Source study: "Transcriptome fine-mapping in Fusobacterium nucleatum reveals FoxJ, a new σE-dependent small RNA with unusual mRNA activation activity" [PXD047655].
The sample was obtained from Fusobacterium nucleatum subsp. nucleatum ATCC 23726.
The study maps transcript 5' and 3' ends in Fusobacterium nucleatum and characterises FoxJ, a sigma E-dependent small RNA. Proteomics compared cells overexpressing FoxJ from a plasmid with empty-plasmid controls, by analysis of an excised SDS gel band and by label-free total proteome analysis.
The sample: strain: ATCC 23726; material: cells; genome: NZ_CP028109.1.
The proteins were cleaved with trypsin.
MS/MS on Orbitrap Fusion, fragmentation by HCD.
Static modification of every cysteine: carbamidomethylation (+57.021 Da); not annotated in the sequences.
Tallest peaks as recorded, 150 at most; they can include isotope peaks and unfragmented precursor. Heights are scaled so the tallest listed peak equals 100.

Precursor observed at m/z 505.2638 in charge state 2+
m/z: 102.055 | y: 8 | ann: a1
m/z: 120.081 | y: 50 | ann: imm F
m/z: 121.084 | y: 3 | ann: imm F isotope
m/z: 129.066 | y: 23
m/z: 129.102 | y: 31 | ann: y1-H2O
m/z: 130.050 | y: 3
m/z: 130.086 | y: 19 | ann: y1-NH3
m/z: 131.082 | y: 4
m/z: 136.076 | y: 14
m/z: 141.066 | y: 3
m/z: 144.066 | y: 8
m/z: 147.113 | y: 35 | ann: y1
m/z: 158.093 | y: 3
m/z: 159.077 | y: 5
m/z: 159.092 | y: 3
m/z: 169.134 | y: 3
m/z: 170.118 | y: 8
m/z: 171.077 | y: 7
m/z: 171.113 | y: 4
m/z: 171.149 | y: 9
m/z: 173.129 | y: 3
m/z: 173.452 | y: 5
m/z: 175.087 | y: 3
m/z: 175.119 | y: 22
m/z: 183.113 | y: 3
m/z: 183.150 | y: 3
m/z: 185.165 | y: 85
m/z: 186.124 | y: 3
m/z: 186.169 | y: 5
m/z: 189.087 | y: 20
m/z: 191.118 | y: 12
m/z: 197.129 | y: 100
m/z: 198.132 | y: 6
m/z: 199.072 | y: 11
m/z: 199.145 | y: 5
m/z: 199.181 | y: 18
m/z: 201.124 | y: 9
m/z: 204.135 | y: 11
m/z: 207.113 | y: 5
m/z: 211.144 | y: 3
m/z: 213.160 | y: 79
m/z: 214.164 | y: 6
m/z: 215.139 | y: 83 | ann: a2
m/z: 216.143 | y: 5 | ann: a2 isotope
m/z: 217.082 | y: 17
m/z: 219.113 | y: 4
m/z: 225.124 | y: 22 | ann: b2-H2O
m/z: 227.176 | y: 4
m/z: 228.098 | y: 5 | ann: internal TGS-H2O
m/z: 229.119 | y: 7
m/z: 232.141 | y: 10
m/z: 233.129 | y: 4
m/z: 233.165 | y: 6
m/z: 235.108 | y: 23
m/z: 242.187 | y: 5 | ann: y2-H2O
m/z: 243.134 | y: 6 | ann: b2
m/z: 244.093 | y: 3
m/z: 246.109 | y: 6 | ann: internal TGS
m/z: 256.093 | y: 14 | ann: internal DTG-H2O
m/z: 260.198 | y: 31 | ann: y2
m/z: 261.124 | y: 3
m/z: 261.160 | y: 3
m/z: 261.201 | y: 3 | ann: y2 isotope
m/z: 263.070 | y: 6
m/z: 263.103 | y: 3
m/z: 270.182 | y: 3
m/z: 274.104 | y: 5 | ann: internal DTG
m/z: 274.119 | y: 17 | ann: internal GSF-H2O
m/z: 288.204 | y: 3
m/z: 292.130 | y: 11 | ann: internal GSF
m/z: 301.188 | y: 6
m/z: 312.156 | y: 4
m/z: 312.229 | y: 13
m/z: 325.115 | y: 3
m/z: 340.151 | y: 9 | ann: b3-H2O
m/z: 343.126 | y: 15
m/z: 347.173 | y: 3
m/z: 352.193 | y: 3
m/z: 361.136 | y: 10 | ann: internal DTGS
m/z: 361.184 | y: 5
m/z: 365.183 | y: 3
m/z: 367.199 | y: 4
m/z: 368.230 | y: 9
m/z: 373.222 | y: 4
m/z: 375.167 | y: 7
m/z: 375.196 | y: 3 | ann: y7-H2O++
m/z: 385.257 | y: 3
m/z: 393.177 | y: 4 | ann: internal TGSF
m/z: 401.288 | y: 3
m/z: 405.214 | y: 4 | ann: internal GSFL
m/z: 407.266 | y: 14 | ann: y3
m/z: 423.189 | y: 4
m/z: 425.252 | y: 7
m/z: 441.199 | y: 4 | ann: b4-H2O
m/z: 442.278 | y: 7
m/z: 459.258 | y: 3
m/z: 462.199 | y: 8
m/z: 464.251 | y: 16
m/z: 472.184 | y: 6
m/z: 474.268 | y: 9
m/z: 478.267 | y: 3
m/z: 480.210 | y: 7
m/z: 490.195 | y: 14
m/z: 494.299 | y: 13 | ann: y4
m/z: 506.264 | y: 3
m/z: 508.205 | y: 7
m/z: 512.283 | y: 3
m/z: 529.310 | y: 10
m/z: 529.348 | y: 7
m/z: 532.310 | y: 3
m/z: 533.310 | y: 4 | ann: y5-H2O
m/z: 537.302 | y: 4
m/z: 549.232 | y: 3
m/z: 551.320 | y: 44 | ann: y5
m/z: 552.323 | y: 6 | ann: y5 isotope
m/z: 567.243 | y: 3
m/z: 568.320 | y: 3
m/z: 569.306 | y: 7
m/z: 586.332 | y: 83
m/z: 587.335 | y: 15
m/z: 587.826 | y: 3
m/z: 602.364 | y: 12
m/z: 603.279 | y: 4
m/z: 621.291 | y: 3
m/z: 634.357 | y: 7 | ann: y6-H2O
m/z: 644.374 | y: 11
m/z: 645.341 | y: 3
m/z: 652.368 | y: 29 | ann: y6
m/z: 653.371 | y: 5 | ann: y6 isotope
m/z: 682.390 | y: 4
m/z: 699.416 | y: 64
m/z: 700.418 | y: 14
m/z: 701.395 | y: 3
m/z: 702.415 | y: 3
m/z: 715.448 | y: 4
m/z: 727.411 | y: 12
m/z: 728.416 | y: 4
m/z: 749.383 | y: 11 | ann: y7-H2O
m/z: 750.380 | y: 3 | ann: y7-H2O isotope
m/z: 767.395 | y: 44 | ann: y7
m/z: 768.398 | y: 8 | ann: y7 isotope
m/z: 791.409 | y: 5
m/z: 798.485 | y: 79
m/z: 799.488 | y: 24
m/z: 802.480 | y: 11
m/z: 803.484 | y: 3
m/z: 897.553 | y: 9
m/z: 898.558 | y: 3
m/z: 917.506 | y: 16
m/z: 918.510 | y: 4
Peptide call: EIDTGSFLK
Probability: 0.99
Modifications: none | Elemental formula: C45H72N10O16 | Mass error: +0.3 ppm | Share of listed intensity explained: 32% | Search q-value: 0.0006 | From protein: FAD:protein FMN transferase (HMPREF0397_1843, D5RF58) | Organism: Fusobacterium nucleatum | Precursor neutral mass: 1008.513 Da | Residues whose order the peaks leave open: E1-I2